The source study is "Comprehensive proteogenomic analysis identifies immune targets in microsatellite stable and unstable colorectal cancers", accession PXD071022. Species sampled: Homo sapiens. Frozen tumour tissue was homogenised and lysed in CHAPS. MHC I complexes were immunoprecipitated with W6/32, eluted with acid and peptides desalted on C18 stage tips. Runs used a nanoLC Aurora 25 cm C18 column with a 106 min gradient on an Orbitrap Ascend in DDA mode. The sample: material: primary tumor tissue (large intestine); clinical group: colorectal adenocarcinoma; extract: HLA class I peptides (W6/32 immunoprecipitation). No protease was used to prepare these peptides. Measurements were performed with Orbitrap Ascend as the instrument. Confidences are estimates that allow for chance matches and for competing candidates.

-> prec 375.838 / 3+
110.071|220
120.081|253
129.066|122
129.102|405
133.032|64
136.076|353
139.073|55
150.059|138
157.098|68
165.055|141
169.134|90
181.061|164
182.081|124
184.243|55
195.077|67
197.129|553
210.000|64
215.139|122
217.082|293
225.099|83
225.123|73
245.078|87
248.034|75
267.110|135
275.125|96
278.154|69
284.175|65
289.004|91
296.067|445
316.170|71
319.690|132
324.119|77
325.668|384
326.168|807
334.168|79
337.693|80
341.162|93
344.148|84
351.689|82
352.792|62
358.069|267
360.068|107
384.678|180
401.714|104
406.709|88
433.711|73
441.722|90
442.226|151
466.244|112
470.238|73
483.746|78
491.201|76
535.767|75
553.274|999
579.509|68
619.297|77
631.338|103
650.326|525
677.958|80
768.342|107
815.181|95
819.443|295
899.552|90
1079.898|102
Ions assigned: 150.059 (y1+); 278.154 (y2+); 341.162 (y5++); 768.342 (y6+); 384.678 (y6++); 245.078 (b2+); 217.082 (a2+); 110.071 (immonium H)
Call: DEISHHEKM
Confidence: high, 90%
Other candidates: none in contention
Elemental formula: C46H72N14O17S | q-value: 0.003 | Protein: Caldesmon (CALD1, Q05682) | Organism: Homo sapiens | Neutral mass: 1124.492 Da